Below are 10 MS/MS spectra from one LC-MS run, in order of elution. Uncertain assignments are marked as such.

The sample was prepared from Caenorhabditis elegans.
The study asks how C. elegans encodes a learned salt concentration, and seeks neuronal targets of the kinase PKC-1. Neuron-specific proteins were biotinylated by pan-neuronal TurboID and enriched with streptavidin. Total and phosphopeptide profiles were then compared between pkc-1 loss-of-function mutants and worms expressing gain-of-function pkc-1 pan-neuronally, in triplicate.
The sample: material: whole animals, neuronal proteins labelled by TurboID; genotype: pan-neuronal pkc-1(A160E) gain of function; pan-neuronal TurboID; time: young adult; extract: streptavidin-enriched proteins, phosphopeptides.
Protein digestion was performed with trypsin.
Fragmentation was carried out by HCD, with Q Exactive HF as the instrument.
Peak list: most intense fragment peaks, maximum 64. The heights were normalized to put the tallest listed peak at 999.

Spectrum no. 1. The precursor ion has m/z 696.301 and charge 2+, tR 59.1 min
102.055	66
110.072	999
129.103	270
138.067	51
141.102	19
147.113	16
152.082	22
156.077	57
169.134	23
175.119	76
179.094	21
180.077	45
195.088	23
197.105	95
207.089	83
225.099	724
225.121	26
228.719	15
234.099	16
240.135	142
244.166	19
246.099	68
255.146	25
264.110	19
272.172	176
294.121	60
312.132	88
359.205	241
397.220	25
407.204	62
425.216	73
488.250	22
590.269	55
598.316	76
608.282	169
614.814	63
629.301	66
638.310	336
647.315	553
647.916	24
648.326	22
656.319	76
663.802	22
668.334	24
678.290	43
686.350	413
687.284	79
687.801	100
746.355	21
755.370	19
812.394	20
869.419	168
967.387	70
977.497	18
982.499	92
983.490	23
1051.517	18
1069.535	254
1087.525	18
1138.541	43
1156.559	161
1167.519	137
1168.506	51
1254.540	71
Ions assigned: 110.072 is H immonium, 225.099 is b2+, 647.315 is parent-H3PO4++, 686.350 is y6+, 1069.535 is y11-H3PO4+, 359.205 is y3+, 272.172 is y2+, 608.282 is b7-H3PO4+, 869.419 is y9-H3PO4+, 1156.559 is y12-H3PO4+, 1167.519 is y11+, 197.105 is a2+, 982.499 is y10-H3PO4+, 312.132 is b3+, 207.089 is b2-H2O+, 175.119 is y1+, 425.216 is b4+, 1254.540 is y12+, 967.387 is y9+, 102.055 is E immonium, 407.204 is b4-H2O+, 294.121 is b3-H2O+, 397.220 is a4+, 255.146 is y2-NH3+, 668.334 is y6-H2O+, 488.250 is y4+, 812.394 is y8-H3PO4+, 755.370 is y7-H3PO4+
Ranking:
- HSSLGGS[Phospho]PTESPR, 99%
Elemental formula: C53H87N18O24P
Matched intensity: 71%
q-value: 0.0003

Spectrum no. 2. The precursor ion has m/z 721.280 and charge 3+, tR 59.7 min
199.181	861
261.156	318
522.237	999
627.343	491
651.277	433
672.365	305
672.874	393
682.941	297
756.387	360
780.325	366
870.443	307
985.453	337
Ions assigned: 522.237 is y4+, 199.181 is a2+, 627.343 is b5+, 651.277 is y5+, 780.325 is y6+, 756.387 is b6+, 985.453 is b8+, 261.156 is y2+, 870.443 is b7+
Ranking:
- LIREDENDDS[Phospho]DEEC[Carbamidomethyl]TNK, 99%
Elemental formula: C80H129N24O42PS
Matched intensity: 82%
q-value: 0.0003

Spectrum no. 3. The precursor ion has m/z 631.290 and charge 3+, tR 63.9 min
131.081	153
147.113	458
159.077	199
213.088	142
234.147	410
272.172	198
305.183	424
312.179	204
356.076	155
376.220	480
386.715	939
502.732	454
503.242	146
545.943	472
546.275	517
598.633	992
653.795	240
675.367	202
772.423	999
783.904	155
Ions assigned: 772.423 is y8+, 598.633 is parent-H3PO4+++, 386.715 is y8++, 376.220 is y4+, 147.113 is y1+, 305.183 is y3+, 234.147 is y2+, 675.367 is y7+, 159.077 is b2+, 783.904 is y15++, 131.081 is a2+, 213.088 is int. PD
Ranking:
- SAS[Phospho]HDRTPSTPDAIAASK, 40%
- SASHDRT[Phospho]PSTPDAIAASK, 25%
- S[Phospho]ASHDRTPSTPDAIAASK, 10%
- SASHDRTPST[Phospho]PDAIAASK, 10%
- something unlisted, 15%
Positional isomers that this scan does not fully resolve.

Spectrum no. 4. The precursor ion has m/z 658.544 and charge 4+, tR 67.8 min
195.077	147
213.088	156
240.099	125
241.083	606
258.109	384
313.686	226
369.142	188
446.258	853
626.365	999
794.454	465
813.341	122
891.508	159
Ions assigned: 626.365 is y5+, 446.258 is y8++, 241.083 is b2-NH3+, 794.454 is y7+, 258.109 is b2+, 313.686 is y5++, 369.142 is b3-NH3+, 891.508 is y8+, 240.099 is b2-H2O+
Ranking:
- QEQEEEDGEIRDTT[Phospho]PPAPEKPR, 45%
- QEQEEEDGEIRDT[Phospho]TPPAPEKPR, 15%
- something unlisted, 40%
Positional isomers that this scan does not fully resolve.

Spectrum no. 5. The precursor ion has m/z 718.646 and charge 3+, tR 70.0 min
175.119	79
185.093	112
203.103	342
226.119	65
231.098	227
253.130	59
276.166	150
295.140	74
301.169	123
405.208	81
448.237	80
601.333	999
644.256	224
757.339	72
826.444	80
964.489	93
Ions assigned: 601.333 is y5+, 203.103 is a2+, 231.098 is b2+, 644.256 is int. PSSNEE, 276.166 is y2+, 301.169 is y5++, 185.093 is int. PS, 405.208 is y3+, 826.444 is y7+, 448.237 is y8-H3PO4++, 175.119 is y1+, 226.119 is int. PQ
Ranking:
- TEPSSNEELSSS[Phospho]PQPVETR, 75%
- TEPSSNEELSS[Phospho]SPQPVETR, 5%
- TEPSSNEELS[Phospho]SSPQPVETR, 5%
- something unlisted, 15%
Positional isomers that this scan does not fully resolve.

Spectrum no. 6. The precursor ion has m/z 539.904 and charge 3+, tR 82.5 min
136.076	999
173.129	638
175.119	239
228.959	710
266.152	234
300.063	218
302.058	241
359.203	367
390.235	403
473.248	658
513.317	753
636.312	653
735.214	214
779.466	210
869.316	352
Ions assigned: 136.076 is Y immonium, 473.248 is y4+, 636.312 is y5+, 359.203 is y3+, 869.316 is b7+, 175.119 is y1+
Ranking:
- KS[Phospho]PTEMDLYNPSR, 75%
- KSPT[Phospho]EMDLYNPSR, 10%
Positional isomers that this scan does not fully resolve.

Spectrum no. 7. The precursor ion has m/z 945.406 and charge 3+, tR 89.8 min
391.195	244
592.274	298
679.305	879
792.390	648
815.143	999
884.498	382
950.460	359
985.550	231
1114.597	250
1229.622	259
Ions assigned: 679.305 is y6+, 792.390 is y7+, 884.498 is b8+, 950.460 is y9+, 592.274 is y5+, 1229.622 is b11+, 1114.597 is b10+, 391.195 is y3+, 985.550 is b9+
Ranking:
- RPGPVYTITEDES[Phospho]EDDGTLSNSESR, 90%
Elemental formula: C112H177N32O52P
Matched intensity: 78%
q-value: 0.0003

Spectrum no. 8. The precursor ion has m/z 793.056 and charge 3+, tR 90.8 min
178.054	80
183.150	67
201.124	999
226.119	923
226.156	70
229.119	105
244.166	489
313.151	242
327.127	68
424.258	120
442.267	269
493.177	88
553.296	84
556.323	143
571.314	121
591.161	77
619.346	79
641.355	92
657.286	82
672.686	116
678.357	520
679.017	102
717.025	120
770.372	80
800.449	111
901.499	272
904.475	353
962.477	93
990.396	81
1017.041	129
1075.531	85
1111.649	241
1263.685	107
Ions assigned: 201.124 is a2+, 226.119 is int. PQ, 244.166 is y2+, 901.499 is y8+, 442.267 is y4+, 313.151 is int. PQS, 1111.649 is y10+, 556.323 is y10++, 571.314 is y5+, 424.258 is y4-H2O+, 717.025 is y20+++, 800.449 is y7+, 229.119 is b2+, 962.477 is y18++, 641.355 is y12-H3PO4++, 553.296 is y5-H2O+, 226.156 is y2-H2O+
Ranking:
- DIPQSSADALTS[Phospho]PITTKEPTPK, 70%
- DIPQSSADALT[Phospho]SPITTKEPTPK, 15%
- something unlisted, 15%
Positional isomers that this scan does not fully resolve.

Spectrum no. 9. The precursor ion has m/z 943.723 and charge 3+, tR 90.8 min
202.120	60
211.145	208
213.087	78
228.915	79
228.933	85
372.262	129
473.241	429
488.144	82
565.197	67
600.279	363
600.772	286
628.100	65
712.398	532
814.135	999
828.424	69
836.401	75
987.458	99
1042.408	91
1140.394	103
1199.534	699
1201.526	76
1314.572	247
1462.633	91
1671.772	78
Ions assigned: 1199.534 is y10+, 712.398 is y6+, 473.241 is int. PLFD, 600.279 is y10++, 1314.572 is y11+, 211.145 is int. PL, 372.262 is y3+, 1140.394 is b11-H2O+, 987.458 is y8+, 488.144 is int. DPDC[Carbamidomethyl], 1671.772 is y14+, 213.087 is b2-NH3+, 836.401 is y14++, 202.120 is a2+
Ranking:
- QTS[Phospho]GSNSDTEAPLFDPDC[Carbamidomethyl]DPENPKK, 25%
- QTSGSNS[Phospho]DTEAPLFDPDC[Carbamidomethyl]DPENPKK, 25%
- QTSGS[Phospho]NSDTEAPLFDPDC[Carbamidomethyl]DPENPKK, 25%
- QTSGSNSDT[Phospho]EAPLFDPDC[Carbamidomethyl]DPENPKK, 15%
- something unlisted, 10%
Positional isomers that this scan does not fully resolve.

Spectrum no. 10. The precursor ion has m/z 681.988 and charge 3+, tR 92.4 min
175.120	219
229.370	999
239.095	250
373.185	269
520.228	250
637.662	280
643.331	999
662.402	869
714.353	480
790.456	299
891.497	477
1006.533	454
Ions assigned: 662.402 is y6+, 714.353 is b7-H3PO4+, 891.497 is y8+, 1006.533 is y9+, 790.456 is y7+, 373.185 is b3+, 175.120 is y1+
Ranking:
- RTDGKSS[Phospho]PEDTQGLGFLR, 70%
- RTDGKS[Phospho]SPEDTQGLGFLR, 20%
Positional isomers that this scan does not fully resolve.